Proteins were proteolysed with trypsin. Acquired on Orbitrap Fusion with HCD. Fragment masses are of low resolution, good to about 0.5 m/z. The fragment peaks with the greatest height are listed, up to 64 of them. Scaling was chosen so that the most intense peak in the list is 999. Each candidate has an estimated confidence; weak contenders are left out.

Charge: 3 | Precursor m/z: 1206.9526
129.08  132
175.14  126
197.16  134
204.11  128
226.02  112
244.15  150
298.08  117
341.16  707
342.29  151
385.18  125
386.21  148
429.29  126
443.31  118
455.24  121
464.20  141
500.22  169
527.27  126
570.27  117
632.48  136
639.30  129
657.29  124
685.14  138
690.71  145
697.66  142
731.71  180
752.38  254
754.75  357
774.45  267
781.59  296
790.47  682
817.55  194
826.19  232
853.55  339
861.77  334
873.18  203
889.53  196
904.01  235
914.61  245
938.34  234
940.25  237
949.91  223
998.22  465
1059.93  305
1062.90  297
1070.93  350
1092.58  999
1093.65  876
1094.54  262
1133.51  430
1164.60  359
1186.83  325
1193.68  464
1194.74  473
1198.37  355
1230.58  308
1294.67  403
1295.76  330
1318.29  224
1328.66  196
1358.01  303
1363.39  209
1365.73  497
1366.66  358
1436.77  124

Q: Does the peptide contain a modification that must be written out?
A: No, there is none to report.

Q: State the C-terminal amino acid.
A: Lysine, K.

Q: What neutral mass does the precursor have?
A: 3617.836 Da, the result of (m/z minus 1.00728) times 3.

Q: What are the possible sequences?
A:
1. EKLAQQQANAAAAAAAAAATATSTAATTPAAAAQQNPPK - 0.99

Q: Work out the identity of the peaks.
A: y11 (1092.58) | y11 isotope (1093.65) | y3 (341.16) | b17++ (790.47) | y14 (1365.73) | b22++ (998.22) | y12 (1193.68) | y13 (1294.67) | y27++ (1198.37) | y8 (853.55) | b19++ (861.77) | b18++ (826.19) | y20++ (949.91) | y2 (244.15) | y1-H2O (129.08) | y15 (1436.77) | y4 (455.24) | b5 (570.27)

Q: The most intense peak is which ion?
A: m/z 1092.58 corresponds to y11, i.e. the last 11 residues (PAAAAQQNPPK), charge 1+.

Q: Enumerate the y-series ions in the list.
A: y2, y3, y4, y8, y11, y12, y13, y14, y15, y20 and y27.

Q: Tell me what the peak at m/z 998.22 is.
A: m/z 998.22 = b22++; the first 22 residues (EKLAQQQANAAAAAAAAAATAT), charge 2+.

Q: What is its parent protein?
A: F-box-like/WD repeat-containing protein TBL1X (Tbl1x, Q9QXE7), residues 101 to 139.